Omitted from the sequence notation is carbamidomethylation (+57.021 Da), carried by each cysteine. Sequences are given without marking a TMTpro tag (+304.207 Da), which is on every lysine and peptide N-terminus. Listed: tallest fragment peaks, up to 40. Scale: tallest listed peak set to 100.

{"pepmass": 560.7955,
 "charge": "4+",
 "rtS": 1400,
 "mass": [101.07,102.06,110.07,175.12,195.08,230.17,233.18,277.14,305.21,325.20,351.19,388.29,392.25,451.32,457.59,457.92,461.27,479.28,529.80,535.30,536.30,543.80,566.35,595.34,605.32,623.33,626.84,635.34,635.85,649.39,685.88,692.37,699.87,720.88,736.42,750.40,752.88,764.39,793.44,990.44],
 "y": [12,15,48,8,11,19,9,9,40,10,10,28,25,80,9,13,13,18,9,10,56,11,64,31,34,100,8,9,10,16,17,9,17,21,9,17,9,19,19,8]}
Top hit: SSGSLGHRPSQEM(+15.99)DK (99%)
Mods: oxidation on M13; Calculated monoisotopic mass: 2239.1512 Da; Intensity explained: 79%; Bond coverage: 12 of 14; Protein: Centrosomal protein of 170 kDa (CEP170, Q5SW79); Measured neutral mass: 2239.153 Da; Order taken from the database: H7-R8, P9-S10
Marked peaks:
| m/z | ion |
|---|---|
| 101.07 | imm Q |
| 102.06 | imm E |
| 110.07 | imm H |
| 305.21 | tag ion |
| 351.19 | int. GHR |
| 392.25 | b1 |
| 451.32 | y1 |
| 461.27 | b2-H2O |
| 479.28 | b2 |
| 535.30 | b8-NH3^2+ |
| 536.30 | b3 |
| 543.80 | b8^2+ |
| 566.35 | y2 |
| 595.34 | a4 |
| 605.32 | b4-H2O |
| 623.33 | b4 |
| 626.84 | b10-H2O^2+ |
| 635.85 | b10^2+ |
| 649.39 | y3-CH4SO |
| 699.87 | b11^2+ |
| 720.88 | y10-CH4SO^2+ |
| 736.42 | b5 |
| 752.88 | y10^2+ |
| 764.39 | b12^2+ |
| 793.44 | b6 |

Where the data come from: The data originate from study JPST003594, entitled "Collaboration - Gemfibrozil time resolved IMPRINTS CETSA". This sample is of Homo sapiens origin. Conditions of this sample: strain: PC3; fraction: 7. The enzyme used for digestion was trypsin. Instrument: Q Exactive (fragmentation by HCD).